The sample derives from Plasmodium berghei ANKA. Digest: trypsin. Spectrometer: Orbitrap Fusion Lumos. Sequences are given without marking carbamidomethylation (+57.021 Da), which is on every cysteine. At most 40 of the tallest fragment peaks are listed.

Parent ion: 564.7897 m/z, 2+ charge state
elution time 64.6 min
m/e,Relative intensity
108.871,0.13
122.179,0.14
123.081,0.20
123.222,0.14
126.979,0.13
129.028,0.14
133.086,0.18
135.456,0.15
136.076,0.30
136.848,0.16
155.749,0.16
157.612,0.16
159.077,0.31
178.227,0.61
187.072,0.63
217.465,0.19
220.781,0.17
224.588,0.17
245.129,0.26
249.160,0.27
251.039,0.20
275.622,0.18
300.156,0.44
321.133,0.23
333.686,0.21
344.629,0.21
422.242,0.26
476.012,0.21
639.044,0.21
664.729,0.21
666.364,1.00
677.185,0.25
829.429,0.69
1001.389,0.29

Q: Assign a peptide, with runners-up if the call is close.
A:
- DAIYPFFQK: 0.98

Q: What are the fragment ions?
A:
  136.076 immonium Y
  159.077 a2
  187.072 b2
  245.129 internal PF
  300.156 b3
  333.686 y5²⁺
  422.242 y3
  666.364 y5
  829.429 y6